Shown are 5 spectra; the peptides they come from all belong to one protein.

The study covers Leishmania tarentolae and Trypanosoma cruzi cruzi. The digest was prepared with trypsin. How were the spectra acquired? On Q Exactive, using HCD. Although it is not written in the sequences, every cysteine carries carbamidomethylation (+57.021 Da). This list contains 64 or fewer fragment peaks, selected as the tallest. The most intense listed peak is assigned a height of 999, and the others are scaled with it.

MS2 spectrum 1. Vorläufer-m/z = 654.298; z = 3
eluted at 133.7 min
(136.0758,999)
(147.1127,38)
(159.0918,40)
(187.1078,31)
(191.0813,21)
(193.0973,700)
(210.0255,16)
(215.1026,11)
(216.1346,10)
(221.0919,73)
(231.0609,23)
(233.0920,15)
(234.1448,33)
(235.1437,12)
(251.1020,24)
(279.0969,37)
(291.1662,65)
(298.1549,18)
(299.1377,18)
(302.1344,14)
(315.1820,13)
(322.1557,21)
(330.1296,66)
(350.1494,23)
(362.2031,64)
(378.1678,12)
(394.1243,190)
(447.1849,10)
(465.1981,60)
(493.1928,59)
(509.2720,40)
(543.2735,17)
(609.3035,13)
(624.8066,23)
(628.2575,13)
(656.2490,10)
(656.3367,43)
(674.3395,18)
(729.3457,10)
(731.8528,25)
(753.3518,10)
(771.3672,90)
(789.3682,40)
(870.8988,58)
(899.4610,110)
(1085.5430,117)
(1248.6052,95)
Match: GYYDDVYWKDFFAGSK
Assignment confidence: confident, 99%
Other candidates: n/a
Fragment matches: 136.0758 (Imm-Y) | 193.0973 (a2) | 394.1243 (internal-YDD) | 1085.5430 (y9) | 899.4610 (y8) | 1248.6052 (y10) | 771.3672 (y7) | 221.0919 (b2) | 330.1296 (internal-DDV) | 291.1662 (y3) | 362.2031 (y4) | 493.1928 (internal-YDDV) | 870.8988 (y14^2) | 656.3367 (y6) | 789.3682 (y13^2) | 159.0918 (Imm-W) | 509.2720 (y5) | 147.1127 (y1) | 279.0969 (internal-YD) | 234.1448 (y2) | 187.1078 (internal-DV-CO) | 731.8528 (y12^2) | 251.1020 (internal-YD-CO) | 350.1494 (internal-YW) | 231.0609 (internal-DD) | 624.8066 (y10^2) | 322.1557 (internal-YW-CO) | 674.3395 (y11^2) | 543.2735 (y9^2) | 315.1820 (internal-WK) | 378.1678 (internal-DVY) | 215.1026 (internal-DV) | 216.1346 (y2-H2O) | 753.3518 (y7-H2O)

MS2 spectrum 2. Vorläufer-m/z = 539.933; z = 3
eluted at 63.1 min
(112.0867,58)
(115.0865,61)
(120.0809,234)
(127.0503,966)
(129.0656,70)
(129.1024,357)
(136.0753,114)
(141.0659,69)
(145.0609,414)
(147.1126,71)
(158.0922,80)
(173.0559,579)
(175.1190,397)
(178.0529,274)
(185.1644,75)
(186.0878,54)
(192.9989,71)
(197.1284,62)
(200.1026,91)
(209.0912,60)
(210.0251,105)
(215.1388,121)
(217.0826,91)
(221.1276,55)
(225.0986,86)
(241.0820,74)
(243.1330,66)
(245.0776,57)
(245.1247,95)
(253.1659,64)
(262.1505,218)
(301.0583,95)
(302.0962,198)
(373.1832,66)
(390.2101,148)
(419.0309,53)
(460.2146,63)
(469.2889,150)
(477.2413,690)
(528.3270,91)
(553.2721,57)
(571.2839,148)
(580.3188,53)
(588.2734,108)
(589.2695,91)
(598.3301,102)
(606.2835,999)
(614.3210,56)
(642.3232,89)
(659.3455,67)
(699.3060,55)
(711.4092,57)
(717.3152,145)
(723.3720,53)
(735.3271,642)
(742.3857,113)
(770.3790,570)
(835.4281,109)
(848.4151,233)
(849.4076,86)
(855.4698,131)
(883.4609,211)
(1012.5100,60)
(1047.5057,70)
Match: GDELRAQLEESQSR
Assignment confidence: confident, 99%
Other candidates: n/a
Fragment matches: 606.2835 (y5) | 477.2413 (y4) | 735.3271 (y6) | 173.0559 (b2) | 770.3790 (b7) | 145.0609 (a2) | 175.1190 (y1) | 848.4151 (y7) | 262.1505 (y2) | 883.4609 (b8) | 302.0962 (b3) | 469.2889 (internal-LRAQ) | 390.2101 (y3) | 571.2839 (b5) | 717.3152 (y6-H2O) | 855.4698 (a8) | 215.1388 (internal-EL-CO) | 742.3857 (a7) | 588.2734 (y5-H2O) | 245.1247 (y2-NH3) | 200.1026 (internal-AQ) | 217.0826 (internal-ES) | 642.3232 (b6) | 158.0922 (y1-NH3) | 1047.5057 (y9) | 373.1832 (y3-NH3) | 243.1330 (internal-EL) | 460.2146 (y4-NH3) | 1012.5100 (b9) | 112.0867 (Imm-R-NH3) | 553.2721 (b5-H2O) | 245.0776 (internal-DE) | 723.3720 (y12^2)

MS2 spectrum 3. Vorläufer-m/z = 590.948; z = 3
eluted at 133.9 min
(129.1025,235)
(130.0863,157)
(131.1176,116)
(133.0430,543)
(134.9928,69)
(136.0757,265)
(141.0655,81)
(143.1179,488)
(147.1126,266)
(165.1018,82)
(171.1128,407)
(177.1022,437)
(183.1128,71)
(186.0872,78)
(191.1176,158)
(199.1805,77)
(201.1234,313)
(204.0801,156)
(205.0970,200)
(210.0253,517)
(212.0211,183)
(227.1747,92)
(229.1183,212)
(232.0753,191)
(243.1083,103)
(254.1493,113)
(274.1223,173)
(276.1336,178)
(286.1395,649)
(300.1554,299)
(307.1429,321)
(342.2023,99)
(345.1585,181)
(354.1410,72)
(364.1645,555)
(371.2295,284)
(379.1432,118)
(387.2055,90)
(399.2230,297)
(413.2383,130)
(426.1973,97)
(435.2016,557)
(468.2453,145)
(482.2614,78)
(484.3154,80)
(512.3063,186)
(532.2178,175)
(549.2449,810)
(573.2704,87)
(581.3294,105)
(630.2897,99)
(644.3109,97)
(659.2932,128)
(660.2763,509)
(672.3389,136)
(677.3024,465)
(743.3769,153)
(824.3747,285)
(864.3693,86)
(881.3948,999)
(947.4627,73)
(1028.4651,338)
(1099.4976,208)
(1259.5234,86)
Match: VADILCAFGFQNAGCK
Assignment confidence: confident, 99%
Other candidates: n/a
Fragment matches: 881.3948 (y8) | 549.2449 (y5) | 286.1395 (b3) | 435.2016 (y4) | 364.1645 (y3) | 133.0430 (Imm-C(cam)) | 660.2763 (y6-NH3) | 143.1179 (a2) | 677.3024 (y6) | 177.1022 (internal-FG-CO) | 171.1128 (b2) | 1028.4651 (y9) | 307.1429 (y2) | 201.1234 (internal-DI-CO) | 300.1554 (internal-ADI) | 399.2230 (b4) | 824.3747 (y7) | 371.2295 (a4) | 147.1126 (y1) | 129.1025 (y1-H2O) | 229.1183 (internal-DI) | 1099.4976 (y10) | 205.0970 (internal-FG) | 232.0753 (internal-CA) | 512.3063 (b5) | 345.1585 (internal-LCA) | 276.1336 (internal-FQ) | 532.2178 (y5-NH3) | 274.1223 (internal-LC) | 130.0863 (y1-NH3) | 204.0801 (internal-CA-CO) | 743.3769 (b7) | 672.3389 (b6) | 413.2383 (internal-ADIL) | 379.1432 (internal-CAF) | 243.1083 (internal-QN) | 342.2023 (internal-DIL) | 227.1747 (internal-IL) | 387.2055 (internal-ILC) | 1259.5234 (y11) | 864.3693 (y8-NH3) | 484.3154 (a5) | 186.0872 (internal-NA) | 199.1805 (internal-IL-CO) | 947.4627 (b9)

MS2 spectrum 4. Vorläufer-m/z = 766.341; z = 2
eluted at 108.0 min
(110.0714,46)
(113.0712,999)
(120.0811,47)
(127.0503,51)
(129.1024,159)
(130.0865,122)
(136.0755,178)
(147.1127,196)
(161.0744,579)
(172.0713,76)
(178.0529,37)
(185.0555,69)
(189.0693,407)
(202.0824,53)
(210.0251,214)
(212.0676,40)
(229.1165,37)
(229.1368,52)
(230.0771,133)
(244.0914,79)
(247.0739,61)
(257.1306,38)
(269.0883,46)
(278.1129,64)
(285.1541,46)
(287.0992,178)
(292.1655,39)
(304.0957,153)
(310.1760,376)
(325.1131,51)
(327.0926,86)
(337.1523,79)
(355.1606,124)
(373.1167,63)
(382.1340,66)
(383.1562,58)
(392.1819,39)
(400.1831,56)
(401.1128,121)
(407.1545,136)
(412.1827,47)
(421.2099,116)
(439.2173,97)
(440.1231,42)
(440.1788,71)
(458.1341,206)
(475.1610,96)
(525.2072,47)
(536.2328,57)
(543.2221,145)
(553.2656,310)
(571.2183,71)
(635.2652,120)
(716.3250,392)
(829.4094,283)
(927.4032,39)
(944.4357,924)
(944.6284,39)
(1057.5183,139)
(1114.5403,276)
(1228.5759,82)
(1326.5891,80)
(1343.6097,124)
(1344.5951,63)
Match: GMDNGIDLYNEYK
Assignment confidence: confident, 99%
Other candidates: n/a
Fragment matches: 944.4357 (y7) | 161.0744 (a2) | 189.0693 (b2) | 716.3250 (y5) | 310.1760 (y2) | 553.2656 (y4) | 829.4094 (y6) | 1114.5403 (y9) | 458.1341 (b5-NH3) | 147.1127 (y1) | 136.0755 (Imm-Y) | 287.0992 (internal-DNG) | 129.1024 (y1-H2O) | 304.0957 (b3) | 1057.5183 (y8) | 407.1545 (internal-YNE) | 230.0771 (internal-DN) | 1343.6097 (y11) | 130.0865 (y1-NH3) | 401.1128 (b4-NH3) | 421.2099 (y3-H2O) | 439.2173 (y3) | 475.1610 (b5) | 1228.5759 (y10) | 1326.5891 (y11-NH3) | 244.0914 (internal-NE) | 172.0713 (internal-NG) | 571.2183 (b6-NH3) | 278.1129 (internal-YN) | 247.0739 (internal-MD) | 536.2328 (y4-NH3) | 400.1831 (internal-DNGI) | 202.0824 (internal-DN-CO) | 285.1541 (internal-NGI) | 292.1655 (y2-H2O) | 392.1819 (internal-DLY) | 927.4032 (y7-NH3) | 229.1165 (internal-ID)

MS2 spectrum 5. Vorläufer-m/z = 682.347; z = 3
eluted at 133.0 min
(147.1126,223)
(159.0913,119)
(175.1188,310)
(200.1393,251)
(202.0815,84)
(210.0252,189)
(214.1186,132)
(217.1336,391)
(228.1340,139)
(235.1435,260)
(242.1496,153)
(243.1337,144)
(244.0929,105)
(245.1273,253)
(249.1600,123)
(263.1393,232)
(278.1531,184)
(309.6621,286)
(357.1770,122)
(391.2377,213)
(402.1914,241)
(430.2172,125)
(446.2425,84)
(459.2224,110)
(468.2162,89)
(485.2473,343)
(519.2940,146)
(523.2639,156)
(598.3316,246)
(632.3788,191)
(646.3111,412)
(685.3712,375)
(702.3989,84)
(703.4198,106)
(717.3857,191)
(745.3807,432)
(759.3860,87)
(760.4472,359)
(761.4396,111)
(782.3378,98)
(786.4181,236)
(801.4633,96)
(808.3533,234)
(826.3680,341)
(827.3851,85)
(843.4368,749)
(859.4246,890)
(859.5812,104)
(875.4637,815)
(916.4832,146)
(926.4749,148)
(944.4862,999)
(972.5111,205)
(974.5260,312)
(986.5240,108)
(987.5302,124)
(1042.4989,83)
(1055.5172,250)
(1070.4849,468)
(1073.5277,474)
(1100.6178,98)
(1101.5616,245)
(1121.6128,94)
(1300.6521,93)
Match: MRNPFVNLETGTSLYFR
Assignment confidence: confident, 99%
Other candidates: n/a
Fragment matches: 944.4862 (y8) | 859.4246 (b7) | 843.4368 (y7) | 1073.5277 (y9) | 745.3807 (b6) | 646.3111 (b5) | 217.1336 (internal-PF-CO) | 685.3712 (y5) | 485.2473 (y3) | 175.1188 (y1) | 245.1273 (internal-PF) | 200.1393 (internal-NL-CO) | 1055.5172 (y9-H2O) | 598.3316 (y4) | 1101.5616 (b9) | 402.1914 (b3) | 786.4181 (y6) | 972.5111 (b8) | 717.3857 (a6) | 926.4749 (y8-H2O) | 243.1337 (y3^2) | 228.1340 (internal-NL) | 214.1186 (internal-VN) | 430.2172 (b7^2) | 357.1770 (internal-NLE) | 1300.6521 (y11)

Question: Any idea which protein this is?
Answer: Uncharacterized protein (LtaPh_3618400, A0A640KW77, Leishmania tarentolae).

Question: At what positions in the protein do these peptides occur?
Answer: MRNPFVNLETGTSLYFR (46-62), GMDNGIDLYNEYK (82-94), VADILCAFGFQNAGCK (238-253), GYYDDVYWKDFFAGSK (342-357), GDELRAQLEESQSR (369-382).

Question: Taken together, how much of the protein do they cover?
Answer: Coverage = 76/431 residues = 18%.